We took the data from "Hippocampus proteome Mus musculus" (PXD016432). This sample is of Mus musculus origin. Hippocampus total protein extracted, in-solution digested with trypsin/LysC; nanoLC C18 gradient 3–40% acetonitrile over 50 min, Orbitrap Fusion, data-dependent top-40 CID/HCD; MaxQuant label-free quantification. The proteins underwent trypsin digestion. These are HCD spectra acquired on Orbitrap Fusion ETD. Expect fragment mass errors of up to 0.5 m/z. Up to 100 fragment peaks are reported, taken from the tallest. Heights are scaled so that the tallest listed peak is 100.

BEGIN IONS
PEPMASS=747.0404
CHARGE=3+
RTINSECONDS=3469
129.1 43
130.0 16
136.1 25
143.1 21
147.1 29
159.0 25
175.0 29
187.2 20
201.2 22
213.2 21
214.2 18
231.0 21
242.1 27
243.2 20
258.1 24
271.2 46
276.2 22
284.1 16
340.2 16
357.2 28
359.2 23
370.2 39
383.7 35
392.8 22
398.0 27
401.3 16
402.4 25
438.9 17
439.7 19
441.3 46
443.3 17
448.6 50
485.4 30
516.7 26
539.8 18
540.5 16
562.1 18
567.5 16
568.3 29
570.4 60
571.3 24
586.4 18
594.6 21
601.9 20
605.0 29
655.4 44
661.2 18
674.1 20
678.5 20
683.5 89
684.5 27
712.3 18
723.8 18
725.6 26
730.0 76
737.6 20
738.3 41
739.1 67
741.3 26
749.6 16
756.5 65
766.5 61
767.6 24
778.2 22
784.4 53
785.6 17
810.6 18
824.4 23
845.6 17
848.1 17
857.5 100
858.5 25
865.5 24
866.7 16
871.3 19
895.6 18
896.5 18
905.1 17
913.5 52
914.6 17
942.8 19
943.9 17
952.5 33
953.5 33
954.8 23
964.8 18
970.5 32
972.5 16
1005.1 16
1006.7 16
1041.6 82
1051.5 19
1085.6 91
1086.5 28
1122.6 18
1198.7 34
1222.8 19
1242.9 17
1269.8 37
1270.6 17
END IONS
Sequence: (+43.01)-RIQEITEQLDITTSEYEK
Confidence in the match: 85%
Modifications: carbamylation on the N-terminus; Molecular formula: C95H155N25O37; Share of listed intensity explained: 39%; Bonds covered: 14 of 17; From protein: 60 kDa heat shock protein, mitochondrial (Hspd1, P63038); Location: 370-387; Protein's organism: Mus musculus; Order taken from the database: R1-Q3, E15-Y16
Fragment annotation: y7 at 857.5; y9 at 1085.6; b5 at 683.5; b8 at 1041.6; y6 at 756.5; b6-H2O at 766.5; b4 at 570.4; b7 at 913.5; b3 at 441.3; y5 at 655.4; b10 at 1269.8; y10 at 1198.7; y8 at 970.5; y4 at 568.3; y1 at 147.1; y9 isotope at 1086.5; b5 isotope at 684.5; prec-H2O 3+ at 741.3; y7 isotope at 858.5; Y immonium at 136.1; b4 isotope at 571.3; b6-H2O isotope at 767.6; y2 at 276.2; b6 2+ at 392.8; b7-H2O at 895.6; b7 isotope at 914.6; b10 isotope at 1270.6